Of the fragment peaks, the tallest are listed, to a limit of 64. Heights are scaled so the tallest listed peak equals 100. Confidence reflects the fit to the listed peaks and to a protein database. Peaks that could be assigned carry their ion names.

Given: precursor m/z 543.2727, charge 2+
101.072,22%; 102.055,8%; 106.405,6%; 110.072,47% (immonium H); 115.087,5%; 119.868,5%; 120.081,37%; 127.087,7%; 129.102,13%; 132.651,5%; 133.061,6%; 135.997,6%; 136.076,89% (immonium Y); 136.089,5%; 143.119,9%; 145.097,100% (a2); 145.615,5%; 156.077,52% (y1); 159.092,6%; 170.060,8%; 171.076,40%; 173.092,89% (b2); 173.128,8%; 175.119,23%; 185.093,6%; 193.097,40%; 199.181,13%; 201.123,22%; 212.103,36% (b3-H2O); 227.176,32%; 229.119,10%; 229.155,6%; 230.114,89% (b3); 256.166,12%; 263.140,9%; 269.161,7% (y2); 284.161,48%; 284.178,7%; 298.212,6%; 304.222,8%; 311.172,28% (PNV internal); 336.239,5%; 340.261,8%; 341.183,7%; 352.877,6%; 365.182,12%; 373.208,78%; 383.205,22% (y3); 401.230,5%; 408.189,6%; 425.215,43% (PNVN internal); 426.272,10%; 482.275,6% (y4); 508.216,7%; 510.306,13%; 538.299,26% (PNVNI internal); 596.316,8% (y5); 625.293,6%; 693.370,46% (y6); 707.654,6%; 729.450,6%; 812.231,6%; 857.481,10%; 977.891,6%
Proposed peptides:
  TAGYPNVNIH (very high)
Mods: none | Chemical formula: C48H72N14O15 | Calculated mass: 1084.5302 Da | Error: +0.6 ppm | Explained intensity: 52% | Organism: Homo sapiens | Neutral mass: 1084.531 Da | Specificity: one end was not made by the enzyme | Residues whose order the peaks leave open: T1-A2

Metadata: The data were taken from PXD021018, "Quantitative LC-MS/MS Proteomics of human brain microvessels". Material from Homo sapiens was analysed. Conditions of this sample: material: brain microvessels; extract: tryptic peptides (FASP). Peptides were generated by digestion with trypsin. Fragmentation: HCD; instrument: Q Exactive HF.